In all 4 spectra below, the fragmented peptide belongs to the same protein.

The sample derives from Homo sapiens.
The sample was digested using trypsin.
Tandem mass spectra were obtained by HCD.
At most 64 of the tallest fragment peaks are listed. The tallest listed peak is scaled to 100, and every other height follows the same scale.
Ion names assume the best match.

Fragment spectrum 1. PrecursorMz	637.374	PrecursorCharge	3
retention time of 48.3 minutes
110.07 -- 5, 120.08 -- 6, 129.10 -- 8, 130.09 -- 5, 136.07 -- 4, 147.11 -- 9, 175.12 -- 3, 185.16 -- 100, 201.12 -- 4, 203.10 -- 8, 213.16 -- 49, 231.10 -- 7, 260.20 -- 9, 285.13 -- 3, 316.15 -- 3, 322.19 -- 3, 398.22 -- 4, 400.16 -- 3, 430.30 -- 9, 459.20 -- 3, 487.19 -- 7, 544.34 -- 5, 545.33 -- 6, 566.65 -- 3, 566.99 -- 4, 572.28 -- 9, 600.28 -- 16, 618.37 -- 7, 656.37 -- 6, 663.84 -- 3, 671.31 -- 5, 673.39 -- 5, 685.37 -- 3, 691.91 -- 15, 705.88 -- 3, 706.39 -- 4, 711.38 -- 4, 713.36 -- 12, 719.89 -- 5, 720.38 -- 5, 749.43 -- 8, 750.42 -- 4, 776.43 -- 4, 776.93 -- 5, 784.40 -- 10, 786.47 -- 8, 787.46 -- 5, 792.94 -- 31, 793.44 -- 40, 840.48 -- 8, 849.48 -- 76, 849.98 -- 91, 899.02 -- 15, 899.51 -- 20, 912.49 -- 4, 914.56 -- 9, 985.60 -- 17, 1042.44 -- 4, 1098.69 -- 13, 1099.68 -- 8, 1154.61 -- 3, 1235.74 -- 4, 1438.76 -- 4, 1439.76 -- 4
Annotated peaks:
- 110.07: imm. H
- 120.08: imm. F
- 129.10: y1-H2O+
- 130.09: y1-NH3+
- 147.11: y1+
- 185.16: a2+
- 201.12: internal IS
- 213.16: b2+
- 260.20: y2+
- 285.13: internal FH
- 316.15: internal ISD
- 322.19: internal HLA
- 398.22: internal FHL
- 400.16: internal DFH
- 430.30: y4+
- 487.19: internal SDFH
- 544.34: y5+
- 566.65: y15+++
- 566.99: y15+++ M+1
- 618.37: y11++
- 673.39: y6+
- 691.91: y12++
- 749.43: y13++
- 786.47: y7+
- 792.94: y14++
- 793.44: y14++ M+1
- 840.48: y15-H2O++
- 849.48: y15++
- 849.98: y15++ M+1
- 899.02: y16++
- 899.51: y16++ M+1
- 914.56: y8+
- 985.60: y9+
- 1098.69: y10+
- 1235.74: y11+
Peptide call: IVISDFHLAKLENGLIK (confidence 99%)

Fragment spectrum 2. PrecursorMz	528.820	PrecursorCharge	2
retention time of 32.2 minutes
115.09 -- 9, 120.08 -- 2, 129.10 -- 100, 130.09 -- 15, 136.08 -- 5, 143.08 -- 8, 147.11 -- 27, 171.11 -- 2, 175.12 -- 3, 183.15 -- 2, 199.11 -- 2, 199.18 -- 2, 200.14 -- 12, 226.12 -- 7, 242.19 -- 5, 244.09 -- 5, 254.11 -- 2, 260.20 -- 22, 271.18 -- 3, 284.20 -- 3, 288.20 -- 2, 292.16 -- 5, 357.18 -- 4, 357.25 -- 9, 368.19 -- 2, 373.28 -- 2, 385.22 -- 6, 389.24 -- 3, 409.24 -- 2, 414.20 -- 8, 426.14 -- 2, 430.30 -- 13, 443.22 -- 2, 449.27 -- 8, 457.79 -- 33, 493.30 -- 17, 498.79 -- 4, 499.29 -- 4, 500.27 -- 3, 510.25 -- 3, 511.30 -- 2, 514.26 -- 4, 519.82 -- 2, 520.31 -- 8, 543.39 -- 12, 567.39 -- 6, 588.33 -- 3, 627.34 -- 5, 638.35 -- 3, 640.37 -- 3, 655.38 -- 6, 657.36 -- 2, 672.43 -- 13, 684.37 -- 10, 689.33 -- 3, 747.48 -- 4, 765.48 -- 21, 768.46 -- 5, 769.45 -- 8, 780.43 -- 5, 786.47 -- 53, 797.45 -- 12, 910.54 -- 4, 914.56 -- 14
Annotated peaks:
- 115.09: a2+
- 129.10: y1-H2O+
- 130.09: y1-NH3+
- 143.08: b2+
- 147.11: y1+
- 171.11: internal IG
- 200.14: internal AK
- 242.19: y2-H2O+
- 244.09: internal NE
- 260.20: y2+
- 271.18: b3+
- 284.20: internal IGI
- 357.18: internal NEI
- 368.19: b4-NH3+
- 373.28: y3+
- 385.22: b4+
- 414.20: internal NEIG
- 430.30: y4+
- 443.22: internal AKNE
- 449.27: y8-NH3++
- 457.79: y8++
- 493.30: y9++
- 514.26: b5+
- 519.82: p-H2O++
- 520.31: p-NH3++
- 543.39: y5+
- 627.34: b6+
- 672.43: y6+
- 684.37: b7+
- 768.46: y7-H2O+
- 769.45: y7-NH3+
- 780.43: b8-NH3+
- 786.47: y7+
- 797.45: b8+
- 910.54: b9+
- 914.56: y8+
Peptide call: AAKNEIGILK (confidence 90%)

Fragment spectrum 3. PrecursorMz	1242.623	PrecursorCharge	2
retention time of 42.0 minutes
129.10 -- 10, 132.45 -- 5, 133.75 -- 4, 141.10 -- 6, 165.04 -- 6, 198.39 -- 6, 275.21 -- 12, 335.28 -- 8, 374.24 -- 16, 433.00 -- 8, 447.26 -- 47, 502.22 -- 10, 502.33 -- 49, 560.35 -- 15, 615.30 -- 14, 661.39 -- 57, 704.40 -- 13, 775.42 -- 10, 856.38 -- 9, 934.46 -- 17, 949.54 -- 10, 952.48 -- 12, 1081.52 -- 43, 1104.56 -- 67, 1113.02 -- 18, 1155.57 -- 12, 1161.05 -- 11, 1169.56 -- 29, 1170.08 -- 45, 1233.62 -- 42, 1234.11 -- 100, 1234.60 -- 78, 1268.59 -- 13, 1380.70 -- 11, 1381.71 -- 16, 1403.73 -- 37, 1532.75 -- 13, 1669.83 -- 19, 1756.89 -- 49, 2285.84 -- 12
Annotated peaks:
- 129.10: y1-H2O+
- 374.24: y3+
- 502.33: y4+
- 615.30: b6+
- 704.40: y6+
- 775.42: y7+
- 934.46: b18++
- 952.48: b9+
- 1081.52: b10+
- 1104.56: y11+
- 1113.02: b21++
- 1161.05: b22-NH3++
- 1169.56: b22++
- 1233.62: p-H2O++
- 1234.11: p-NH3++
- 1380.70: b12+
- 1381.71: b12+ M+1
- 1403.73: y13+
- 1532.75: y14+
- 1669.83: y15+
- 1756.89: y16+
Peptide call: ITAEEAISHEWISGNAASDKNIK (confidence 99%)

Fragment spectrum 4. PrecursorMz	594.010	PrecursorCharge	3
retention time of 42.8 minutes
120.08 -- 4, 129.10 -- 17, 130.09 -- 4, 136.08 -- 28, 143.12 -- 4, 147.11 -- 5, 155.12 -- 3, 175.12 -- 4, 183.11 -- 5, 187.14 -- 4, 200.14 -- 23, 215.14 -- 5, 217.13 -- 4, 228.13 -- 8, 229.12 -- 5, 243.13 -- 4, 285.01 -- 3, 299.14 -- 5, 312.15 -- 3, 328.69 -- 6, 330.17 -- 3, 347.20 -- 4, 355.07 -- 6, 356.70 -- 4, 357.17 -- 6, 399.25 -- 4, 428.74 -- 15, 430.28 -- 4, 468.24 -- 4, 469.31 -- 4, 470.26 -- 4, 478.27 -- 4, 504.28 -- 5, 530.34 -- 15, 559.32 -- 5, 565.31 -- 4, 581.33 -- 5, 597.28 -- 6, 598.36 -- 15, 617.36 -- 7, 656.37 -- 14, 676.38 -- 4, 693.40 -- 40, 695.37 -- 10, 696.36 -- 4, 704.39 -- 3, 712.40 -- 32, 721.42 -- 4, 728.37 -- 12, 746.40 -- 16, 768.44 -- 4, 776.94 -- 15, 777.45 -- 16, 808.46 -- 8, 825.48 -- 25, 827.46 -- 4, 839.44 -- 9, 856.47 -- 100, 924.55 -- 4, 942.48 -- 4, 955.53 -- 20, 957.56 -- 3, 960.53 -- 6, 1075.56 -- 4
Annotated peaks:
- 129.10: y1-H2O+
- 130.09: y1-NH3+
- 136.08: imm. Y
- 147.11: y1+
- 200.14: a2+
- 215.14: internal LE-CO
- 228.13: b2+
- 243.13: internal LE
- 347.20: y5++
- 356.70: b6++
- 357.17: internal LEN
- 428.74: y6++
- 469.31: b4+
- 470.26: internal LENL
- 478.27: y7++
- 530.34: y4+
- 581.33: b5-NH3+
- 597.28: internal YYNR
- 598.36: b5+
- 676.38: y5-NH3+
- 693.40: y5+
- 695.37: b6-NH3+
- 712.40: b6+
- 768.44: y12-NH3++
- 776.94: y12++
- 777.45: y12++ M+1
- 808.46: b7-NH3+
- 825.48: b7+
- 839.44: y6-NH3+
- 856.47: y6+
- 924.55: b8+
- 955.53: y7+
Peptide call: NLKLENLVYYNRLK (confidence 99%)

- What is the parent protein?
  CaM kinase-like vesicle-associated protein (CAMKV, Q8NCB2).

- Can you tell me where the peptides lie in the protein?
  AAKNEIGILK (66-75), NLKLENLVYYNRLK (145-158), IVISDFHLAKLENGLIK (162-178), ITAEEAISHEWISGNAASDKNIK (275-297).

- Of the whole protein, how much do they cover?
  13% of the sequence (64 out of 501 residues).